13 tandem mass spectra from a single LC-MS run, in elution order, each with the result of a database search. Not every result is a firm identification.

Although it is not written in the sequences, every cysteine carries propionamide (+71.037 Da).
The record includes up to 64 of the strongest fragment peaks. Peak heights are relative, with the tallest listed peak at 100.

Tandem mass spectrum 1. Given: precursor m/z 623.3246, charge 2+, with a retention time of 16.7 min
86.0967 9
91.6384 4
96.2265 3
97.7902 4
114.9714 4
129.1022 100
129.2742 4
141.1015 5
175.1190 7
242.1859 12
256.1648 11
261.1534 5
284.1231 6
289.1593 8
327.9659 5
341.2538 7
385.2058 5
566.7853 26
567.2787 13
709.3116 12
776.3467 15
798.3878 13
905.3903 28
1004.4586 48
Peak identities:
175.12  y1+
289.16  y2+
776.35  y6+
905.39  y7+
1004.46  y8+
566.79  y9++
242.19  b2+
341.25  b3+
86.10  immonium L/I
Suggested sequence: IKVENTE[Methyl]ENR (45%) / IKVENTEE[Methyl]NR (45%)
Protein: Fructose-bisphosphate aldolase B (ALDOB, Q3T0S5)
Protein positions: 47-56

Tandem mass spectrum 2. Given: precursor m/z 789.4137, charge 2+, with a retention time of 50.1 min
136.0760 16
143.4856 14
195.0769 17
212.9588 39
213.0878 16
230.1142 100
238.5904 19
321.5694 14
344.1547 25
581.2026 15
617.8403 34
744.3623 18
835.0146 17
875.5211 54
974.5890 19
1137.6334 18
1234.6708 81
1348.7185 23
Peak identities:
875.52  y9+
974.59  y10+
1234.67  y12+
617.84  y12++
1348.72  y13+
230.11  b2+
344.15  b3+
213.09  b2-NH3+
Suggested sequence: TQNPM[Dioxidation]VTGTSVLGLK (40%)

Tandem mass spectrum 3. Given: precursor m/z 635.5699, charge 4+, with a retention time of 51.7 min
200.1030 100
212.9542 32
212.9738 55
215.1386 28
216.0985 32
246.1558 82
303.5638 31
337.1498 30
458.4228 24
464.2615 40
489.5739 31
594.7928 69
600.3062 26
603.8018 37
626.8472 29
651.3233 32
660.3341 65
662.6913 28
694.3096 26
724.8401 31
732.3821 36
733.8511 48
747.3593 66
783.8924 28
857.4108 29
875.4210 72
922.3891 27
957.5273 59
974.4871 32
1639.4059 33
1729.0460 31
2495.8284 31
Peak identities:
246.16  y2+
660.33  y6+
747.36  y7+
875.42  y8+
974.49  y9+
651.32  b6+
603.80  b12++
733.85  b14++
489.57  b14+++
857.41  y8-H2O+
594.79  b12-H2O++
724.84  b14-H2O++
216.10  QS internal
Suggested sequence: KN[Deamidated]GNHVANSPVSIM[Oxidation]VVQSEIGDAR (70%) / KNGN[Deamidated]HVANSPVSIM[Oxidation]VVQSEIGDAR (15%)

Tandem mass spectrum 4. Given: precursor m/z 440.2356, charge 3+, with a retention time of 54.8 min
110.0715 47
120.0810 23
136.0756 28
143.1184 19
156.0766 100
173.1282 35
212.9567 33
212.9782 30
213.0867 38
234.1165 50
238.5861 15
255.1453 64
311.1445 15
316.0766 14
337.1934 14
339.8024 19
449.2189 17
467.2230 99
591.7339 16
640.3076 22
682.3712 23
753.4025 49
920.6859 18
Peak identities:
156.08  y1+
255.15  y2+
467.22  y4+
234.12  y4++
682.37  b7+
753.40  b8+
449.22  y4-H2O+
213.09  PD internal
110.07  immonium H
120.08  immonium F
Suggested sequence: GFGHIGIAVPDVH (90%)
Mods: none
Mass error: +1.5 ppm
Share of listed intensity explained: 65%
Termini: one end was not made by the enzyme

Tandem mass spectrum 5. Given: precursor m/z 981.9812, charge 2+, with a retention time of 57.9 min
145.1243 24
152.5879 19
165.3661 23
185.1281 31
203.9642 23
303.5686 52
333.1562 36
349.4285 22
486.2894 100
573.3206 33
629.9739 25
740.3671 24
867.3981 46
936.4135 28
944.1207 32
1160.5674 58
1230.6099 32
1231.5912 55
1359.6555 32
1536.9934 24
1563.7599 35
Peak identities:
486.29  y4+
573.32  y5+
1160.57  y10+
1231.59  y11+
1359.66  y12+
1563.76  y14+
185.13  b2+
333.16  QGF internal
Suggested sequence: ALSQGFQASWN[Deamidated]QASPEIK (65%) / ALSQGFQASWNQ[Deamidated]ASPEIK (20%)
Protein: Retinol dehydrogenase 16 (all-trans) (RDH16, A0A3Q1N166)
Protein positions: 241-258

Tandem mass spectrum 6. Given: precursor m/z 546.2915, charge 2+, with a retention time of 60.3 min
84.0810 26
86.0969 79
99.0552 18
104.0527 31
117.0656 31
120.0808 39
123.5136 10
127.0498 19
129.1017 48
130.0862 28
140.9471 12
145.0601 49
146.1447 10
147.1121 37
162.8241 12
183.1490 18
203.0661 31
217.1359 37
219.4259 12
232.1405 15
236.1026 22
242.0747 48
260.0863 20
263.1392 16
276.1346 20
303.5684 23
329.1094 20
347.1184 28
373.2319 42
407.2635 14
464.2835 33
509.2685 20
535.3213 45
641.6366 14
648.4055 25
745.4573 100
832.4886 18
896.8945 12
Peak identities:
147.11  y1+
407.26  y3+
464.28  y4+
535.32  y5+
648.41  y6+
745.46  y7+
373.23  y7++
832.49  y8+
145.06  b2+
260.09  b3+
347.12  b4+
129.10  y1-H2O+
130.09  y1-NH3+
509.27  y10-NH3++
127.05  b2-H2O+
242.07  b3-H2O+
329.11  b4-H2O+
117.07  a2+
203.07  SD internal
276.13  AGF internal
84.08  immonium K-NH3
86.10  immonium L/I
120.08  immonium F
Suggested sequence: GSDSPIAGFLK (99%)
Mods: none
Mass error: +2.4 ppm
Share of listed intensity explained: 76%
Protein: Methylmalonyl-CoA epimerase, mitochondrial (MCEE, Q2KIZ3)
Protein positions: 102-112
Termini: one end was not made by the enzyme

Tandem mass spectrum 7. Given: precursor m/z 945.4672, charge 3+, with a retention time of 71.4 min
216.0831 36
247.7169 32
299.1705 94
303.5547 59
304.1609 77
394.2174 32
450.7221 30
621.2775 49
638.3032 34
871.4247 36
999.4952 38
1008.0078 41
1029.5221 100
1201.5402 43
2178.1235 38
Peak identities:
304.16  y2+
621.28  y5+
871.42  y7+
1201.54  y10+
1008.01  y18++
299.17  b3+
Suggested sequence: LGQIEN[Deamidated]YLQTSSLLASDQHLTTDER at M+1 (70%) / LGQIENYLQTSSLLASDQHLTTDER at M+2 (15%)
Protein: Trafficking protein particle complex subunit 10 (TRAPPC10, A0A3Q1M4U3)
Protein positions: 532-556

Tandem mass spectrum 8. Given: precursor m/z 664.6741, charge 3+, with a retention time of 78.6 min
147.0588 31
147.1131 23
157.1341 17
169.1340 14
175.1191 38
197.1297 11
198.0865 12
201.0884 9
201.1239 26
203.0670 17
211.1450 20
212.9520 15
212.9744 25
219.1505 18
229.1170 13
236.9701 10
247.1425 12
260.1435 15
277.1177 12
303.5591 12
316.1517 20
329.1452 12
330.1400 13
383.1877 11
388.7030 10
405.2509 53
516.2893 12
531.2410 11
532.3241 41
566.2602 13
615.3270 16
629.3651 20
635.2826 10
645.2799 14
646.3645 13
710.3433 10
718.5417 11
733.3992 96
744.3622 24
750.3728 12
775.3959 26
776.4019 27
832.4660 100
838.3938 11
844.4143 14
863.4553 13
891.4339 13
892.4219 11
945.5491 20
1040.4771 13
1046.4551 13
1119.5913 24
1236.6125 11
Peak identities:
175.12  y1+
532.32  y4+
646.36  y5+
733.40  y6+
832.47  y7+
945.55  y8+
1119.59  y9+
203.07  b2+
316.15  b3+
531.24  b5+
645.28  b6+
744.36  b7+
1046.46  b9+
615.33  y10-H2O++
201.12  LS internal
211.15  PL internal
229.12  DL internal
330.14  SQN internal
Suggested sequence: SDLSQNVQCIVSNPLFR at M+1 (99%)
Mods: only the fixed ones
Share of listed intensity explained: 49%
Protein: CD58 molecule (CD58, A0AAA9S547)
Protein positions: 262-278

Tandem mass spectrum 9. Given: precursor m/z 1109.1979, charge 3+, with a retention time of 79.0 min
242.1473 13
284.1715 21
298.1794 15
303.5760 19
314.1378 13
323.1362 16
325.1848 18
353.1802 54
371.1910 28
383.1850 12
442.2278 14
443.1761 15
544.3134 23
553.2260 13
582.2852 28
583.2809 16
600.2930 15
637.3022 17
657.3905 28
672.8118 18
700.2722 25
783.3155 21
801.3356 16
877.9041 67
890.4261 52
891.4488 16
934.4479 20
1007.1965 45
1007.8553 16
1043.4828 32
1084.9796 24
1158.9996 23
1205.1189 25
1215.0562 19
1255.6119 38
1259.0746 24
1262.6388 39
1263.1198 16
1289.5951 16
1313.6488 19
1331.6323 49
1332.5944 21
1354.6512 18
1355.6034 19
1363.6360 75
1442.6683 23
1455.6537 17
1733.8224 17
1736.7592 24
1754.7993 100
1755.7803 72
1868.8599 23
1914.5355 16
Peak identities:
353.18  y7++
890.43  y9+
1043.48  y10+
1289.60  y12+
1084.98  y20++
1215.06  y22++
1363.64  y25++
1442.67  y27++
371.19  b3+
442.23  b4+
600.29  b6+
1331.63  y25-CH4SO++
1354.65  y25-H2O++
582.29  b6-H2O+
583.28  b6-NH3+
Suggested sequence: ELQAGTPLSLFGDTYESQVM[Oxidation]VH[Oxidation]GQGSSEGLR (35%)

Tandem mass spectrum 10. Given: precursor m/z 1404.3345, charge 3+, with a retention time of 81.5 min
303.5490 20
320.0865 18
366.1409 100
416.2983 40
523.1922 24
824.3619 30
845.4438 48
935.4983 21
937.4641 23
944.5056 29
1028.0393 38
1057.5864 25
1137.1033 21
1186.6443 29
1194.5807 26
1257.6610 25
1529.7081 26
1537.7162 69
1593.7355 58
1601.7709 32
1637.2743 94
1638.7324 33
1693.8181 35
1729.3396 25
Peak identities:
416.30  y3+
845.44  y7+
944.51  y8+
1057.59  y9+
1186.64  y10+
1257.66  y11+
1028.04  y17++
1137.10  y19++
1194.58  y20++
1537.72  y26++
1601.77  y27++
1637.27  y28++
1693.82  y29++
1729.34  y30++
824.36  b7+
523.19  YCNA internal
Suggested sequence: STIYCNAIAQGGQEEWDFAWNQLQQAELVNEADKLR at M+1 (90%)
Mods: only the fixed ones
Share of listed intensity explained: 66%
Protein: Aminopeptidase N (ANPEP, P79098)
Protein positions: 793-828

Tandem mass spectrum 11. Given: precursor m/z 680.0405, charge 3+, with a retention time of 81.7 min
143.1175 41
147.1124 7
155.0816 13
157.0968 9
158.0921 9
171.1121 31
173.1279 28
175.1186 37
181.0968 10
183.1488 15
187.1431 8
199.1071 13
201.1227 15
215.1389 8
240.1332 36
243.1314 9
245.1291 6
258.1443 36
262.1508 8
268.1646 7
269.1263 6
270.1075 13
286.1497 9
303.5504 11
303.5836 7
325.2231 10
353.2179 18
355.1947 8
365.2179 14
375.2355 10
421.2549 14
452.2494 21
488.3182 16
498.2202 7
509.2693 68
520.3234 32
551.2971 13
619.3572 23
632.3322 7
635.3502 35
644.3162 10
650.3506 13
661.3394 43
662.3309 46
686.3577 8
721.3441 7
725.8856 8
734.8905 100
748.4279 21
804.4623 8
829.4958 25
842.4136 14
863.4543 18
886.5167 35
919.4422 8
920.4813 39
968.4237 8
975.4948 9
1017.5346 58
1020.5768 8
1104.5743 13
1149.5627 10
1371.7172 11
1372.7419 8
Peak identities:
175.12  y1+
421.25  y3+
520.32  y4+
635.35  y5+
748.43  y6+
863.45  y7+
920.48  y8+
1017.53  y9+
509.27  y9++
1104.57  y10+
1371.72  y13+
686.36  y13++
734.89  y14++
171.11  b2+
258.14  b3+
1020.58  b11+
158.09  y1-NH3+
725.89  y14-H2O++
240.13  b3-H2O+
353.22  b4-H2O+
143.12  a2+
155.08  PG internal
173.13  IS-CO internal
181.10  PT-H2O internal
199.11  PT internal
201.12  IS internal
268.16  PGL internal
270.11  PGD internal
355.19  PGLS internal
365.22  PPGL internal
452.25  PPGLS internal
498.22  PGDLD internal
Suggested sequence: GISLPTPPGLSPGDLDVFVR at M+1 (99%)
Mods: none
Share of listed intensity explained: 65%
Protein: Coiled-coil and C2 domain-containing protein 1A (CC2D1A, A0AAA9S628)
Protein positions: 694-713

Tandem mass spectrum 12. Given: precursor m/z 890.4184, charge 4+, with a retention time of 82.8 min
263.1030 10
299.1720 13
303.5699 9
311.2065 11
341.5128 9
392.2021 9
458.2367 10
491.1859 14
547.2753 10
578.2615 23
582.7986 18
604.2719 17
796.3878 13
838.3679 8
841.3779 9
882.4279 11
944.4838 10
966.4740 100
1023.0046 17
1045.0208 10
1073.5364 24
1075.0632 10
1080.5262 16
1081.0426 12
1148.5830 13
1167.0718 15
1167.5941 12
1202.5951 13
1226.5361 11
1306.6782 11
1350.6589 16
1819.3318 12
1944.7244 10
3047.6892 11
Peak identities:
458.24  y4+
578.26  y11++
796.39  y15++
966.47  y18++
1023.00  y19++
1073.54  y20++
263.10  b2+
491.19  b4+
604.27  b5+
838.37  b7+
1226.54  b11+
Suggested sequence: DFNNIFSEMGAWTLPSRPPELPGPESETPGER at M+1 (90%)
Mods: none
Share of listed intensity explained: 48%
Protein: HCLS1-associated protein X-1 (HAX1, Q2KIE2)
Protein positions: 87-118

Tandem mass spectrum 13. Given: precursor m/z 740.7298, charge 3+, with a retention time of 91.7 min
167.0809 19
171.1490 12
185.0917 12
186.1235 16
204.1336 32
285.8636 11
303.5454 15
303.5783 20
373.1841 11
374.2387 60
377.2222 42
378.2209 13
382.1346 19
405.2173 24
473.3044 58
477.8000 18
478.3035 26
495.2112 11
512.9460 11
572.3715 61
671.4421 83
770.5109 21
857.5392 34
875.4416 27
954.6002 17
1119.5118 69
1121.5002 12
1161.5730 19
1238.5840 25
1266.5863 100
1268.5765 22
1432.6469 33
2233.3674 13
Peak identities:
204.13  y2+
374.24  y4+
473.30  y5+
572.37  y6+
671.44  y7+
770.51  y8+
857.54  y9+
954.60  y10+
477.80  y10++
405.22  b3+
875.44  b7+
1119.51  b9+
1266.59  b10+
186.12  y2-H2O+
1432.65  b12-H2O+
377.22  a3+
1238.58  a10+
167.08  PS-H2O internal
185.09  PS internal
382.13  HED internal
Suggested sequence: RTFYGLHEDFPSVVVVGLGK (99%)
Mods: none
Mass error: -2.8 ppm
Share of listed intensity explained: 80%
Protein: Cytosol aminopeptidase (LAP3, P00727)
Protein positions: 84-103
Termini: one end was not made by the enzyme

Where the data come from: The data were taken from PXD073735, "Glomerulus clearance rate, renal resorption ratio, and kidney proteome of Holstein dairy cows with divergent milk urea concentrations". Sample origin: Bos taurus. Sample details: strain: German Holstein; material: kidney cortex and medulla; medium: total mixed ration, 15% crude protein. enzyme=trypsin. Which instrument? Q Exactive HF.